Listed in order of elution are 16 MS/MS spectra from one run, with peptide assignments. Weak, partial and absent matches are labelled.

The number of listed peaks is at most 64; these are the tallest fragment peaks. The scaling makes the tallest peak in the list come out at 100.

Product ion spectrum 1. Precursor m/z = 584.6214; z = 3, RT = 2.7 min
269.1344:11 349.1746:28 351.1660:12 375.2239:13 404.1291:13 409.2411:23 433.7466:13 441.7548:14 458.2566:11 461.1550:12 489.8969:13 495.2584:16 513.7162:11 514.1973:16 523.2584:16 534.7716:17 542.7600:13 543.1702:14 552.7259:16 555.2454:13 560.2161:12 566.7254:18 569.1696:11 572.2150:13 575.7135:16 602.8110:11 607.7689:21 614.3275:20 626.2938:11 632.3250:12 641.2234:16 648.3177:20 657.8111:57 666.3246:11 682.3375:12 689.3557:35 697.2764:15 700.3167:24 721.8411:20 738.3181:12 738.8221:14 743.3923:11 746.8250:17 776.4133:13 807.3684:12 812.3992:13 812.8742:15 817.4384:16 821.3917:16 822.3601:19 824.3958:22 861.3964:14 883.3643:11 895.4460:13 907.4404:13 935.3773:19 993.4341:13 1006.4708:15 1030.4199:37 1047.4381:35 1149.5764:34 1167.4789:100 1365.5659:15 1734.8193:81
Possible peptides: {"KYEQEQEKGQEDLK": "80%"}
Assigned peaks: 375.2239 (y3 +DLK), 632.3250 (y5 +QE), 817.4384 (y7 +KG), 666.3246 (y11++), 746.8250 (b12++), 657.8111 (y11-NH3++), 721.8411 (y12-H2O++), 738.3181 (b12-NH3++), 738.8221 (b12-NH3++ isotope)

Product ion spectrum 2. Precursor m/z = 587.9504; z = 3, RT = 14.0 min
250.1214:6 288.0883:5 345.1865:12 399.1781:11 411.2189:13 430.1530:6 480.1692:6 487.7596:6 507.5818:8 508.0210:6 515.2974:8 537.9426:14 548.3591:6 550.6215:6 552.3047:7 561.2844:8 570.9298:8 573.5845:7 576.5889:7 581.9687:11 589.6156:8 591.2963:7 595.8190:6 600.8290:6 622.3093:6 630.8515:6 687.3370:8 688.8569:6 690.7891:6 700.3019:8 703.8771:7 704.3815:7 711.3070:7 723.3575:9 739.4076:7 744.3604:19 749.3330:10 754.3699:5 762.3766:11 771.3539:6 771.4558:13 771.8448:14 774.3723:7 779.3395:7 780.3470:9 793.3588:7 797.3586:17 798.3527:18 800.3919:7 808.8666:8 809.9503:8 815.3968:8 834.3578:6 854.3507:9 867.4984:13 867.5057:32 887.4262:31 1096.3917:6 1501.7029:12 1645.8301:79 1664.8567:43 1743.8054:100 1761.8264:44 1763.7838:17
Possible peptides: not identified

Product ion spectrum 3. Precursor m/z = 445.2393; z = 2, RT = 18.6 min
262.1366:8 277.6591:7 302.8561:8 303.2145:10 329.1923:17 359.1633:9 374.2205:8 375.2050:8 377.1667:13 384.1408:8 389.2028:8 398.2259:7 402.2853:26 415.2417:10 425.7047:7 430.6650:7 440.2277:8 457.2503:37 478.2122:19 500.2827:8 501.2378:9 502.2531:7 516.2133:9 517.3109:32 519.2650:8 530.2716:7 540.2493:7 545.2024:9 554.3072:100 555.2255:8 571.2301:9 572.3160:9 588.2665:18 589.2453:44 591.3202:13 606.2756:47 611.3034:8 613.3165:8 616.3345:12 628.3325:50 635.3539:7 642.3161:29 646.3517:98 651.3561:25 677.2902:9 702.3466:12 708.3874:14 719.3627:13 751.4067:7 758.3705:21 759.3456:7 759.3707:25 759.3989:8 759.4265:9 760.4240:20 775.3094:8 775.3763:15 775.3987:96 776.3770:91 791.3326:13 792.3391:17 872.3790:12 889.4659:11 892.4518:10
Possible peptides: {"LGIQTDDK": "95%"}
PTMs: none | Formula: C37H64N10O15 | Backbone bonds with an ion: 6 of 7 | Species: Homo sapiens
Assigned peaks: 262.1366 (y2 +DK), 377.1667 (y3 +D), 478.2122 (y4 +T), 606.2756 (y5 +Q), 719.3627 (y6 +I), 776.3770 (y7 +G), 628.3325 (b6), 359.1633 (y3-H2O), 588.2665 (y5-H2O), 589.2453 (y5-NH3), 758.3705 (y7-H2O), 759.3456 (y7-NH3), 611.3034 (b6-NH3), 889.4659 (precursor)

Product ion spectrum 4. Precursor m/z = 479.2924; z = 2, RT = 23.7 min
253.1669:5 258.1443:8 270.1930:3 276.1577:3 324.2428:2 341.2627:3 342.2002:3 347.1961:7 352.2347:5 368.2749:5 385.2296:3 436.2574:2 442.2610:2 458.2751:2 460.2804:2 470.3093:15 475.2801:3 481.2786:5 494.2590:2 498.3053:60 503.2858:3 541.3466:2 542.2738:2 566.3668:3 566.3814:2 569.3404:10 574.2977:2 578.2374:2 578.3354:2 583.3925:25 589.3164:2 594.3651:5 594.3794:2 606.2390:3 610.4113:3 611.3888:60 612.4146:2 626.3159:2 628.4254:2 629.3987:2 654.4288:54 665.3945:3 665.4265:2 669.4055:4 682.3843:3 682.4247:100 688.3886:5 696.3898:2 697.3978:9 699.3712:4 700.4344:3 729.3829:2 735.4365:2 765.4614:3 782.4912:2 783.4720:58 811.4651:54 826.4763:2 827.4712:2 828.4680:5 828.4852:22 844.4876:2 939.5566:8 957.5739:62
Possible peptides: {"LRVELAEK": "98%"}
PTMs: none | Formula: C42H76N12O13 | Backbone bonds with an ion: 7 of 7 | Species: Homo sapiens
Assigned peaks: 276.1577 (y2 +EK), 347.1961 (y3 +A), 460.2804 (y4 +L), 589.3164 (y5 +E), 688.3886 (y6 +V), 844.4876 (y7 +R), 270.1930 (b2 +LR), 498.3053 (b4 +VE), 611.3888 (b5 +L), 682.4247 (b6 +A), 811.4651 (b7 +E), 258.1443 (y2-H2O), 442.2610 (y4-H2O), 826.4763 (y7-H2O), 827.4712 (y7-NH3), 253.1669 (b2-NH3), 352.2347 (b3-NH3), 481.2786 (b4-NH3), 594.3651 (b5-NH3), 665.3945 (b6-NH3), 341.2627 (a3), 470.3093 (a4), 583.3925 (a5), 654.4288 (a6), 783.4720 (a7), 957.5739 (precursor), 342.2002 (internal VEL)

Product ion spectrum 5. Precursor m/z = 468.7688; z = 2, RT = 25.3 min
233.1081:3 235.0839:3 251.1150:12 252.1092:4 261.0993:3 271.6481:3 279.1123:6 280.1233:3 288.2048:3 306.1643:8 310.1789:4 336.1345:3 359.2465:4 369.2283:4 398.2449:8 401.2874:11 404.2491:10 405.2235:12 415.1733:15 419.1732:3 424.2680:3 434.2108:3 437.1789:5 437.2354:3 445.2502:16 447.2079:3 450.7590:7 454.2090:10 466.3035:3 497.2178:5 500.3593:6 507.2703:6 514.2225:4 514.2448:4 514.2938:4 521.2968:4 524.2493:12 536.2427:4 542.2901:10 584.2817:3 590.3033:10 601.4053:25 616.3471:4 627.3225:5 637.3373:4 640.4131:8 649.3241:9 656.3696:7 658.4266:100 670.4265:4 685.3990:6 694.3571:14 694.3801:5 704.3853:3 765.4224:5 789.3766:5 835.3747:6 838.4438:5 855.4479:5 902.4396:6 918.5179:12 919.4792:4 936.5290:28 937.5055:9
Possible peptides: none found

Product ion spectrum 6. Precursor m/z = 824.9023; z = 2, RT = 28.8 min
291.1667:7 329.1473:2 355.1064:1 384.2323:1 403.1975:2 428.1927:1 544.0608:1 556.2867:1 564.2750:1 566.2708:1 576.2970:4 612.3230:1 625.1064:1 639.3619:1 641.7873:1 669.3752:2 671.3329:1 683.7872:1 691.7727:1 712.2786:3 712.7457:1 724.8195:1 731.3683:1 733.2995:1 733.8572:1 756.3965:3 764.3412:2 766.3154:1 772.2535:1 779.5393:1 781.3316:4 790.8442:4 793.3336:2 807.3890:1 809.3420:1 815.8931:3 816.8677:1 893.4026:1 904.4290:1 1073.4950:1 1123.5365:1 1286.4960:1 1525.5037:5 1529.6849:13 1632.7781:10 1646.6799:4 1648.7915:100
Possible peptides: no reliable match

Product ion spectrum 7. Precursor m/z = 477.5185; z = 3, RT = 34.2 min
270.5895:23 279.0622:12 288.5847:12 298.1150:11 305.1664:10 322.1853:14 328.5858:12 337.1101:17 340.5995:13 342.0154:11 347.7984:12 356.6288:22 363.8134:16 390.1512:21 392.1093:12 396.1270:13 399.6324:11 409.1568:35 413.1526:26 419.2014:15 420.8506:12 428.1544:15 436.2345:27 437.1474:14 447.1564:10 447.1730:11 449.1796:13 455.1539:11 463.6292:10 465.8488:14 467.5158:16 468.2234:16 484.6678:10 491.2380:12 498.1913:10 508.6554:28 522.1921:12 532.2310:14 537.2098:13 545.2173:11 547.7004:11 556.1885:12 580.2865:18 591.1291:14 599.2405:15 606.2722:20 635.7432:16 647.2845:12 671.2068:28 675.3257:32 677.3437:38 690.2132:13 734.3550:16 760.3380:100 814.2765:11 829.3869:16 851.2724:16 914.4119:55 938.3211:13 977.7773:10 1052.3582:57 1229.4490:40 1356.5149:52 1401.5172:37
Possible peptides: no confident match

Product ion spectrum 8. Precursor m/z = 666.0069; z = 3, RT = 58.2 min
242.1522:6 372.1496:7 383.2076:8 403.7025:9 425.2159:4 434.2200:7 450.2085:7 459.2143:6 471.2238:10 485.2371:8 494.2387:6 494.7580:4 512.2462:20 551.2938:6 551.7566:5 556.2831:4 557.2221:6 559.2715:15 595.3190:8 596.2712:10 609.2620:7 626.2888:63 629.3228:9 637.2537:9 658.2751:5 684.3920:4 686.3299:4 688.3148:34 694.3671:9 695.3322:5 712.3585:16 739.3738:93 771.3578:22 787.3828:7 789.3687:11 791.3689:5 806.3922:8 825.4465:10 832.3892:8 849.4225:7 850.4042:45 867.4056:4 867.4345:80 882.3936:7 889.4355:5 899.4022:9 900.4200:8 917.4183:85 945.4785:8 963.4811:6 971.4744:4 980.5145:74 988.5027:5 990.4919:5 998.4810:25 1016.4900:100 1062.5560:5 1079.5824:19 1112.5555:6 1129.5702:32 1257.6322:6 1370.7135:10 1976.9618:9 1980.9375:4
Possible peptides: no confident match

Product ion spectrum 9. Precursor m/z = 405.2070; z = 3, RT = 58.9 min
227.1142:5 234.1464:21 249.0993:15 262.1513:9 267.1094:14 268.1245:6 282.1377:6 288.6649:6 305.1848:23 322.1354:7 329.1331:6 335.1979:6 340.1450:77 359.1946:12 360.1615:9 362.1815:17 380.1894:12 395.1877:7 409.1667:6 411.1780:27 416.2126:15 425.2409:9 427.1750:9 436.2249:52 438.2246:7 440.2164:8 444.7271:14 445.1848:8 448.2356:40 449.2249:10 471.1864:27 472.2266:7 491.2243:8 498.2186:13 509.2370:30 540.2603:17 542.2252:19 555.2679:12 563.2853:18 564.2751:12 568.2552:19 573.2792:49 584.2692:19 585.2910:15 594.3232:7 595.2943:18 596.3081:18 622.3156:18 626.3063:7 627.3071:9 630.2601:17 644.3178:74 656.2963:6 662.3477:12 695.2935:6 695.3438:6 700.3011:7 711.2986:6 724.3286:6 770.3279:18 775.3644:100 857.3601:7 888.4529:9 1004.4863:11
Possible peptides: none found

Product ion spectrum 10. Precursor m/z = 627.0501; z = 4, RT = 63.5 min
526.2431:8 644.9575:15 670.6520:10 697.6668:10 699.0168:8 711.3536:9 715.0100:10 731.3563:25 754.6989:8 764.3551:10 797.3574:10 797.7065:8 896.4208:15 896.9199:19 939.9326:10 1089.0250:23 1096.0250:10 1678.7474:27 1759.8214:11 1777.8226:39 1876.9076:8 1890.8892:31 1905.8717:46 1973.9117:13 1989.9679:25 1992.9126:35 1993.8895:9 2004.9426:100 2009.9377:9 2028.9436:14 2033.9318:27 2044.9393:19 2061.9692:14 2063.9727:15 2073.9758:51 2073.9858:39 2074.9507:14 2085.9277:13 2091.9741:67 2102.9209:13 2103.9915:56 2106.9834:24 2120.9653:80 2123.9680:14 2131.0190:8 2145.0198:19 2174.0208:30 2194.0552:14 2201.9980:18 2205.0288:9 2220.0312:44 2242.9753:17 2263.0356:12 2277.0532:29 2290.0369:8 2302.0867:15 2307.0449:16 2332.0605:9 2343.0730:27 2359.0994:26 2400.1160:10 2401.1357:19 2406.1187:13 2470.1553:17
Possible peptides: no peptide assigned

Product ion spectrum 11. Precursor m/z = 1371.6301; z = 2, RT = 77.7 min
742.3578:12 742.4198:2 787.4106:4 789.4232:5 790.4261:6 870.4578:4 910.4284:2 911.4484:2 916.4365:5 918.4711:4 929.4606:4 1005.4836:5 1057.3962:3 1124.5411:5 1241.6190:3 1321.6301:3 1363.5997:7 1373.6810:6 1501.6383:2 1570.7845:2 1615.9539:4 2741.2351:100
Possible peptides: unassigned

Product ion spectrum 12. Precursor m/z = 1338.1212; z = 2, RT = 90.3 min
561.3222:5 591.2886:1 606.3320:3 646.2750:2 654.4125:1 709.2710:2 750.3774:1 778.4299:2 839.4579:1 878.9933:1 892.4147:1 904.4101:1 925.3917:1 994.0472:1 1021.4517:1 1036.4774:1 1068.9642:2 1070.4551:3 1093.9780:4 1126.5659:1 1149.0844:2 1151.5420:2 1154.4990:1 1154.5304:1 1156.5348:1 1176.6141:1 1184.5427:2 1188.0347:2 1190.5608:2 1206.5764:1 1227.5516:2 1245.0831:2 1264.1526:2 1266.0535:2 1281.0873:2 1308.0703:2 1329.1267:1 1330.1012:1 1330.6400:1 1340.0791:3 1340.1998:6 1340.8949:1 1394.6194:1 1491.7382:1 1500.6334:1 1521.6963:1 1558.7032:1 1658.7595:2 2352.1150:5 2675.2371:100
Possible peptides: no confident match

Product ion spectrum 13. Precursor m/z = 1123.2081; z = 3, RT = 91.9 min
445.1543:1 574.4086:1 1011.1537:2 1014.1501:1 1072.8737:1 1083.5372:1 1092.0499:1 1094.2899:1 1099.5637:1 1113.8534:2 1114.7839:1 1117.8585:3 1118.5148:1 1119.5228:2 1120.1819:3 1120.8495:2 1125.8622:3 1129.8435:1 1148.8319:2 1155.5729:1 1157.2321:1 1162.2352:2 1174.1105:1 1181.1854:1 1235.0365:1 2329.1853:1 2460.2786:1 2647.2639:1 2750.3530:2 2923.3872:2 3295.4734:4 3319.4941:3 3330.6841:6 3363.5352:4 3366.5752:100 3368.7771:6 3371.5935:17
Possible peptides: unknown

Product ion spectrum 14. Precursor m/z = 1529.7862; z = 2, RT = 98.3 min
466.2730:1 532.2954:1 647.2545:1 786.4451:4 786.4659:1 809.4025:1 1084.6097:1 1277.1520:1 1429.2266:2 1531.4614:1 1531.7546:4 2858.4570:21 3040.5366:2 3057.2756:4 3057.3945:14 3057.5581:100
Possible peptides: unidentified

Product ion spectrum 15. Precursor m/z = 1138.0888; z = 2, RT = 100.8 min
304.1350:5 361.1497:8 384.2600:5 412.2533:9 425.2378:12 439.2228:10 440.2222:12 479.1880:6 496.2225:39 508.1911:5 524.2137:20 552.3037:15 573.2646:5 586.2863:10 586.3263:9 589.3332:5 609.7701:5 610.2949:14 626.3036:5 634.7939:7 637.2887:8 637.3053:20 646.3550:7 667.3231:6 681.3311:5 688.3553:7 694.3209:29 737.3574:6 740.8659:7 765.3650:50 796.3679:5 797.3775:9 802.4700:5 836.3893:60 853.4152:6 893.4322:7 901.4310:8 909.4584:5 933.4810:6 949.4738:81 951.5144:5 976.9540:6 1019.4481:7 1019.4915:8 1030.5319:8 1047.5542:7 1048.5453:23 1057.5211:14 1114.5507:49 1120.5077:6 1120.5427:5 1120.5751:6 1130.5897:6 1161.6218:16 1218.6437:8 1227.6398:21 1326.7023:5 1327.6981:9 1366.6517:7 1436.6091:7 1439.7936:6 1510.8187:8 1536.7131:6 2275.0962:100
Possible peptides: no peptide assigned

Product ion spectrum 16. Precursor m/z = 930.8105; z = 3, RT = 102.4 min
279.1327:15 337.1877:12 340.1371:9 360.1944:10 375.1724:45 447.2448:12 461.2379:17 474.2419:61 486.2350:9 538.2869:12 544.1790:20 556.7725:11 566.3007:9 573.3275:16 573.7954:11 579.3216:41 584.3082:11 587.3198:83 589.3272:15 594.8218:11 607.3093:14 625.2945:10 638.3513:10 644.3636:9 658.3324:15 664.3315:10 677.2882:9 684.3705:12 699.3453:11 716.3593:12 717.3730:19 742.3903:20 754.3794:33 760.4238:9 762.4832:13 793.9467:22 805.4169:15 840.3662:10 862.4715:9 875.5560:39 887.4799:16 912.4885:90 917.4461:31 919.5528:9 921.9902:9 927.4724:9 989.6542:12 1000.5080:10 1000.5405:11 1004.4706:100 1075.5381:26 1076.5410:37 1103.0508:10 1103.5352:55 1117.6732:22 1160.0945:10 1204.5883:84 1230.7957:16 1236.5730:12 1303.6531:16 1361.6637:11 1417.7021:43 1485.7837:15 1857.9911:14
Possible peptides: none found

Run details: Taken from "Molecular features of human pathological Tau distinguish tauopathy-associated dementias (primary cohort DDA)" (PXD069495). Sampled organism(s): Homo sapiens. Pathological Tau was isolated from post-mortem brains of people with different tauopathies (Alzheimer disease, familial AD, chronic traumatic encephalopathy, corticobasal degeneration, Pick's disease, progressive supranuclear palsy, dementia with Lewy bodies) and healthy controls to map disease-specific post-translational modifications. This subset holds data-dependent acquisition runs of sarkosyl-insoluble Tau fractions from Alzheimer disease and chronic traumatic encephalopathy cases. Sample conditions: material: cerebral cortex; clinical group: chronic traumatic encephalopathy; extract: sarkosyl-insoluble fraction. Enzyme used for proteolysis: trypsin. What were the spectra measured on? timsTOF Pro.